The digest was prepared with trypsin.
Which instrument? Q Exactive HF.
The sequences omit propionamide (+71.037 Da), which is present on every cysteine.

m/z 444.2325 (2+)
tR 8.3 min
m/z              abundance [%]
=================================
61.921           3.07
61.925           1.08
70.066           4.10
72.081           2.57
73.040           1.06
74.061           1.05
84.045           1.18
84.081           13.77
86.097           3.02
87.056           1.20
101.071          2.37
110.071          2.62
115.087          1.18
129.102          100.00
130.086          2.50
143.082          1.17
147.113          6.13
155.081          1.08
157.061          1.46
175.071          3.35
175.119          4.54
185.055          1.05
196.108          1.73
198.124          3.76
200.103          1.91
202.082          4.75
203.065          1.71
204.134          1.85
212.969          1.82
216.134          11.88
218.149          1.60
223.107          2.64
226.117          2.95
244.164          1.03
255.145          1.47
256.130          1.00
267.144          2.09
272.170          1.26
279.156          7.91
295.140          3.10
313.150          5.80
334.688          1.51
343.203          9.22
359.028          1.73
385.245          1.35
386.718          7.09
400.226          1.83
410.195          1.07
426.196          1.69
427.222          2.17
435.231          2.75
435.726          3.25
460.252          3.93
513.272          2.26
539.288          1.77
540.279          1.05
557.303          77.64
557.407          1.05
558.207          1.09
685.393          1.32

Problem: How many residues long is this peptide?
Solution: The peptide has 8 residues.

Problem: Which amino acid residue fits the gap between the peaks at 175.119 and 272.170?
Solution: The spacing comes out at 97.051. That corresponds to proline (P), residue mass 97.053.

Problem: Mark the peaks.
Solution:
- 70.066: imm(P)
- 74.061: imm(T)
- 84.081: imm(K-17)
- 175.071: a2
- 175.119: y1
- 185.055: b2-18
- 198.124: int(SK-18)
- 203.065: b2
- 216.134: int(SK)
- 255.145: y2-17
- 272.170: y2
- 279.156: y5(2+)
- 313.150: b3-18
- 334.688: y6-17(2+)
- 343.203: y6(2+)
- 386.718: y7(2+)
- 435.231: precursor-18(2+)
- 460.252: y4
- 539.288: y5-18
- 540.279: y5-17
- 557.303: y5
- 685.393: y6

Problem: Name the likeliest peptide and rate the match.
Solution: DSKPSTPR
Probability correct: 0.99

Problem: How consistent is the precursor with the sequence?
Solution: That is an error of -0.4 ppm, since the calculated m/z is 444.2327.

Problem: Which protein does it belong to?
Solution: Nucleophosmin (NPM1, Q3T160), residues 214 to 221; it is shared, with other genes numbering 3.

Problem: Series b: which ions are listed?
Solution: b2.

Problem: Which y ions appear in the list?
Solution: y1, y2, y4, y5, y6 and y7.